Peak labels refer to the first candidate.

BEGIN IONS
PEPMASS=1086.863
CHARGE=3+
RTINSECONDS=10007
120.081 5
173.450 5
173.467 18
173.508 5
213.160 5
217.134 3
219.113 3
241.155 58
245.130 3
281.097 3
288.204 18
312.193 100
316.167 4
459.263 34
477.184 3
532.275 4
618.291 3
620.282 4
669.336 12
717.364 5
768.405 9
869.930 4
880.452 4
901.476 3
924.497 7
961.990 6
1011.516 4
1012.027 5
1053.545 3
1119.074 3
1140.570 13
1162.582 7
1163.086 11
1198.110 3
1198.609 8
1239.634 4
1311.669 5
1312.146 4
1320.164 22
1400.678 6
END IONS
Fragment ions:
288.204 y(2)
532.275 y(4)
669.336 y(5)
768.405 y(6)
924.497 y(8)
1053.545 y(9)
1140.570 y(10)
1239.634 y(11)
869.930 y(16)++
961.990 y(18)++
1011.516 y(19)++
1119.074 y(21)++
1162.582 y(22)++
1198.110 y(23)++
1320.164 y(25)++
1400.678 y(26)++
241.155 b(2)
312.193 b(3)
459.263 b(4)
620.282 b(5)
1311.669 y(25)-NH3++
213.160 a(2)
217.134 internal PF-CO
219.113 internal AF
245.130 internal PF
316.167 internal PFA
477.184 internal AFC[Carboxymethyl]P
618.291 internal PFASSQ
120.081 Imm-F
1163.086 y(22)++ isotope
1198.609 y(23)++ isotope
Top candidate: [Formyl]-LVAFC[Carboxymethyl]PFASSQVALENANAVSEGVVHEDLR
ID confidence: 0.85
Chemical formula: C142H220N38O48S | Monoisotopic mass: 3257.5663 Da | Explained intensity: 88% | Backbone bonds with an ion: 18 of 29 | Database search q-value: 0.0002 | Protein: Nucleolar protein 56 (NOP56, O00567) | Location: 48-77 | Observed mass: 3257.567 Da | Stretches of unproven order: L1-V2, P6-F7, S10-Q11, A13-L14, E15-A19, G23-V24, E27-D28, L29-R30

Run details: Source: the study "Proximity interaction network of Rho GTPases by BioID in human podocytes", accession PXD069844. Organism: Homo sapiens. Sample details: material: immortalized podocytes, streptavidin pulldown; treatment: BioID bait Cdc42; genotype: wild type. Digest: trypsin. Note that the instrument was Orbitrap Fusion.